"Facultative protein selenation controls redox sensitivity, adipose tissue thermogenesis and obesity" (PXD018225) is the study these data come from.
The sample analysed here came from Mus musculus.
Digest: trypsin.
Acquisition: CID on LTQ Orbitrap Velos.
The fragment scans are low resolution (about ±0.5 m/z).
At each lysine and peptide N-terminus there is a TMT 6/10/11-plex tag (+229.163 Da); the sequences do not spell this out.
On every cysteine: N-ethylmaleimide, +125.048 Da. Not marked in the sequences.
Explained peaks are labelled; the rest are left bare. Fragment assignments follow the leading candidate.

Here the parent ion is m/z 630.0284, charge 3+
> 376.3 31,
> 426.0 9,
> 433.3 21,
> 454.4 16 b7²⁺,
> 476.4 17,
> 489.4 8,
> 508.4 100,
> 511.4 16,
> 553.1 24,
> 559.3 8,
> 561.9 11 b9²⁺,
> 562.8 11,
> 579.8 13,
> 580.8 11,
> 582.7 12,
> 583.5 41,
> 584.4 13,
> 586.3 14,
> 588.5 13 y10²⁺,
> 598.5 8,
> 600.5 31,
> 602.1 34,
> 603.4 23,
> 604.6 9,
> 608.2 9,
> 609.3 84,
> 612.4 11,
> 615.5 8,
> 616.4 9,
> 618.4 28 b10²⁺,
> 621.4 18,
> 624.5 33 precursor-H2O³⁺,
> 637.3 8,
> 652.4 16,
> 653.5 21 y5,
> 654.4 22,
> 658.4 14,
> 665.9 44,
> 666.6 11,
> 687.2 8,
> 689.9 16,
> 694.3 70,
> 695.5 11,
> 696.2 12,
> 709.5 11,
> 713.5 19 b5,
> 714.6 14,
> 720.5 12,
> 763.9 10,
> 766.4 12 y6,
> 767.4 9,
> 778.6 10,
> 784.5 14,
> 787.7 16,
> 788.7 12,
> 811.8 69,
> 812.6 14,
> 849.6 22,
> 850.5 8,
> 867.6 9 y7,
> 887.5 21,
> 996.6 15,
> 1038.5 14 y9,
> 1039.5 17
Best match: LSPVSHGNTIALFFR (prob. 99%)
Molecular formula: C85[13C]4H139N22[15N]O22 | Explained intensity: 14% | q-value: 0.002 | Source protein: Ribosome quality control complex subunit TCF25 (Tcf25, Q8R3L2) | Protein's organism: Mus musculus